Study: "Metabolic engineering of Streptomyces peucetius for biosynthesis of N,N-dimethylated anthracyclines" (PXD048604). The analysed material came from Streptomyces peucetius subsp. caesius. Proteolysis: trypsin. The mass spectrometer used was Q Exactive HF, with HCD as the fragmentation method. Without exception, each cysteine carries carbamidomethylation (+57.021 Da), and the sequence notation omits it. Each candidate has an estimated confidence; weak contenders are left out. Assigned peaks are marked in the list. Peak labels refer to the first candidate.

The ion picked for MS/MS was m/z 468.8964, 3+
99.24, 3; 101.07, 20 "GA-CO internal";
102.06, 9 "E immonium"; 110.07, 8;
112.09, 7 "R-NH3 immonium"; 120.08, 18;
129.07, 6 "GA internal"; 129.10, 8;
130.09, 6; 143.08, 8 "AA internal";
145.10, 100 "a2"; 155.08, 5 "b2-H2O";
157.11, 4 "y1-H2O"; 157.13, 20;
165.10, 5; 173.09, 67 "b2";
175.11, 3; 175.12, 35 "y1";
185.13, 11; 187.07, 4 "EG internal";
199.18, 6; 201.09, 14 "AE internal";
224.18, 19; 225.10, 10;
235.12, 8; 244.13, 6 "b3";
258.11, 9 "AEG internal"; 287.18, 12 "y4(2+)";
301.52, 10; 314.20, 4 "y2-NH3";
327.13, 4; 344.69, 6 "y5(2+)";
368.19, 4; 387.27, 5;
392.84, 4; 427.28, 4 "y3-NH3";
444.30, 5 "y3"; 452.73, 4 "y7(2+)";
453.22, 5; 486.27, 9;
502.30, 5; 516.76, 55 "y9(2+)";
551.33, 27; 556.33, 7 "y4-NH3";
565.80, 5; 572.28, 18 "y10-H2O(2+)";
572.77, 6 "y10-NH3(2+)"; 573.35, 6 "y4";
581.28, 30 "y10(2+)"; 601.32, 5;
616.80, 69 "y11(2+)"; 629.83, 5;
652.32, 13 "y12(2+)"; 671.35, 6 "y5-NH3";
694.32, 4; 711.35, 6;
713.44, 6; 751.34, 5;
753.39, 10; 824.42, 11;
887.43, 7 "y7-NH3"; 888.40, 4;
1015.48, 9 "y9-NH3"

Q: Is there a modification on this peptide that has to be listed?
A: Nope.

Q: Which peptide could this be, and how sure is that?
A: TAAEGASEDELRR (0.99)

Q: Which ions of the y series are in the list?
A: y1, y3, y4, y5, y7, y9, y10, y11 and y12.

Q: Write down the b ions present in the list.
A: b2 and b3.